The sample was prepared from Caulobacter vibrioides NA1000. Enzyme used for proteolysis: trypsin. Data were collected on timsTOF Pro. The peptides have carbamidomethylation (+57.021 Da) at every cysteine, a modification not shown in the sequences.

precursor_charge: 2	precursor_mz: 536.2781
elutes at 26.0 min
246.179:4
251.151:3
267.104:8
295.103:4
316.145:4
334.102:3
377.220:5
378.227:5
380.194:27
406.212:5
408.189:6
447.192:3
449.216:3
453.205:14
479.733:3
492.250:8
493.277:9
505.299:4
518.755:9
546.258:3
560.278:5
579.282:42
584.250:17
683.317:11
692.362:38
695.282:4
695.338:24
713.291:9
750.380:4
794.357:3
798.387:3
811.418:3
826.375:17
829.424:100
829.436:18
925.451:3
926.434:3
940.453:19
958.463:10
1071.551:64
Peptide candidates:
#1 LEHLSDMVK 99%
Explained intensity: 74%
Bond coverage: 8 of 8
From protein: Methyl-accepting chemotaxis protein (CCNA_00543, A0A0H3C4X3)
Taxon: Caulobacter vibrioides
Stretches of unproven order: none
Peak labels:
y2	246.179
HL internal	251.151
y3	377.220
b3	380.194
y7-H2O^2	406.212
LSDM internal	447.192
y8^2	479.733
y4	492.250
b4	493.277
y5	579.282
y6	692.362
b6	695.338
a7	798.387
y7-H2O	811.418
b7	826.375
y7	829.424
b8	925.451
y8-H2O	940.453
y8	958.463
prec	1071.551